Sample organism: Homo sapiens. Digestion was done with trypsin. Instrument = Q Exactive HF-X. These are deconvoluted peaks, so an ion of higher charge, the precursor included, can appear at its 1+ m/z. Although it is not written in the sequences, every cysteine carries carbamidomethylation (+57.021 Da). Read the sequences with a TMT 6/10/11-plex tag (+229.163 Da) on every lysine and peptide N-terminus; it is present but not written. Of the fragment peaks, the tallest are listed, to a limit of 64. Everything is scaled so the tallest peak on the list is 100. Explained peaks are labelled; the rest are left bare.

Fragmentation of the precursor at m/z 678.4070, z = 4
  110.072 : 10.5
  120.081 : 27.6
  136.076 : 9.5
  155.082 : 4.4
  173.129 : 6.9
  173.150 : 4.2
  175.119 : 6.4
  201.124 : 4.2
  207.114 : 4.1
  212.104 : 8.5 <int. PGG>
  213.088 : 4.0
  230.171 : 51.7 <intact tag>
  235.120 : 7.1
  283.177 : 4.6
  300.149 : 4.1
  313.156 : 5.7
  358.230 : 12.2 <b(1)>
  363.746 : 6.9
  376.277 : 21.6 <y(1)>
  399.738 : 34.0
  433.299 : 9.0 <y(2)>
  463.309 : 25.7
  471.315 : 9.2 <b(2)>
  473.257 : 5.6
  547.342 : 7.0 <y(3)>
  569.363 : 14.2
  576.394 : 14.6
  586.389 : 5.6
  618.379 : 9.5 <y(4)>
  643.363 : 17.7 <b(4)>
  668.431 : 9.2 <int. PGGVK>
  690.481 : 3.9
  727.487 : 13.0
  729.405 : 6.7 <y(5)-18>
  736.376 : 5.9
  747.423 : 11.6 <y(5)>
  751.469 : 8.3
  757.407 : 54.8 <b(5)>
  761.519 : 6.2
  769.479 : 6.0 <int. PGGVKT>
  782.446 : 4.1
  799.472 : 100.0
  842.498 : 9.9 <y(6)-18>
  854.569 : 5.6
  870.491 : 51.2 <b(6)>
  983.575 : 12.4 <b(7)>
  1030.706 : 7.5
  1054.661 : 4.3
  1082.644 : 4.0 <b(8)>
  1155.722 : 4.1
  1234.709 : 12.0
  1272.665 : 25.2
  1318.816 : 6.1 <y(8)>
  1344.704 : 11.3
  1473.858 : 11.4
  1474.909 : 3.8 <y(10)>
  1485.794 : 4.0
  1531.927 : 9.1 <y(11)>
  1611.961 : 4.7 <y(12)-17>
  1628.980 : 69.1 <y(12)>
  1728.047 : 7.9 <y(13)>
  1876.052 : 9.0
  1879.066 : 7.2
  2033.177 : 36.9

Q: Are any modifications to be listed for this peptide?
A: None to report.

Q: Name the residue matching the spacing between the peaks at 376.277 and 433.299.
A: Peak-to-peak difference 57.022; matches glycine (G), residue mass 57.021.

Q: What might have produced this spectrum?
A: QIGDNLIVPGGVKTIEANGK, probability 99%

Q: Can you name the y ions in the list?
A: y1, y2, y3, y4, y5, y8, y10, y11, y12 and y13.

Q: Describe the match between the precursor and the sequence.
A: The deviation from the calculated m/z of 678.4072 is -0.3 ppm.

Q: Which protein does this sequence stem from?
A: Dihydropyrimidinase-related protein 3 (DPYSL3, Q14195), residues 44 to 63.